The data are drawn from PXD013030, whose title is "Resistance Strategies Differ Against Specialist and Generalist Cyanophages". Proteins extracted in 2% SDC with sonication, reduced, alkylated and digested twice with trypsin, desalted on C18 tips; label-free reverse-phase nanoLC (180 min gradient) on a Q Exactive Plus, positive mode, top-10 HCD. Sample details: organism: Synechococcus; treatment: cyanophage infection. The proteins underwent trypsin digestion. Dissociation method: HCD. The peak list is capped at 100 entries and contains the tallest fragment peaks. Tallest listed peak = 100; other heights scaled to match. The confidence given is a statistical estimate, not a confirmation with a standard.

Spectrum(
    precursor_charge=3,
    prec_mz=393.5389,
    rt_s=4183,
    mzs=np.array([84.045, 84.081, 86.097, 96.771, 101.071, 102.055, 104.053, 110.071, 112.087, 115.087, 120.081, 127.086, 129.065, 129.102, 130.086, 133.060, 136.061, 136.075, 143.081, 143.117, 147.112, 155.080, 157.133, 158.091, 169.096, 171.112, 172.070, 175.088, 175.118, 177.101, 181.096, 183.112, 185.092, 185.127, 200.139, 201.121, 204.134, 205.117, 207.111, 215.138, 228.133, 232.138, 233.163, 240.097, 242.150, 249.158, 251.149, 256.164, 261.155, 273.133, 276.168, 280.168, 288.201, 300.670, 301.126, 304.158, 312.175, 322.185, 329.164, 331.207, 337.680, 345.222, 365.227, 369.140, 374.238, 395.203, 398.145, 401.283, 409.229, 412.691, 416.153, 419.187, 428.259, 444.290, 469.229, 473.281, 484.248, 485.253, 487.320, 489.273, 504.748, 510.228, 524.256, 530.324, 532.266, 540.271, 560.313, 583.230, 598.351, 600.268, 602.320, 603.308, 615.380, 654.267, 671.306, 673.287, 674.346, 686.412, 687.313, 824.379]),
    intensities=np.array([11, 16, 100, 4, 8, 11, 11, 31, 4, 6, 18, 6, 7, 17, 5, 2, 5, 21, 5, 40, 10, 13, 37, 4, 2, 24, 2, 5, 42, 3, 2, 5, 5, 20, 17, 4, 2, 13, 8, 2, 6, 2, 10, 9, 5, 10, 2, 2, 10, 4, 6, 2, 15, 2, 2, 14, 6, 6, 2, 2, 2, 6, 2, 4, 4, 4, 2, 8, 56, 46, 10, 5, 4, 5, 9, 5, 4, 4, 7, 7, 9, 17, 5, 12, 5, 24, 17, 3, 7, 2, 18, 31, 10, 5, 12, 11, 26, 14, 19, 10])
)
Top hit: VAAIHYDPHR
How sure: near certain, 99%
Modifications: none | Elemental formula: C53H79N17O14 | Theoretical neutral mass: 1177.5992 Da | Error: -3.7 ppm | Share of listed intensity explained: 51% | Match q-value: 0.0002 | Precursor neutral mass: 1177.595 Da | Residues the ladder does not order: none
Ion assignments:
mz,ion
86.097,imm L/I
110.071,imm H
112.087,imm R-NH3
115.087,int(AA-CO)
136.075,imm Y
143.081,int(AA)
143.117,a2
157.133,int(AI-CO)
158.091,y1-NH3
171.112,b2
175.118,y1
185.127,int(AI)
205.117,y3^2
242.150,b3
251.149,int(IH)
256.164,int(AAI)
273.133,int(HY-CO)
301.126,int(HY)
312.175,y2
322.185,int(AIH)
409.229,y3
412.691,y6^2
416.153,int(HYD)
469.229,y7^2
504.748,y8^2
524.256,y4
540.271,y9^2
687.313,y5
824.379,y6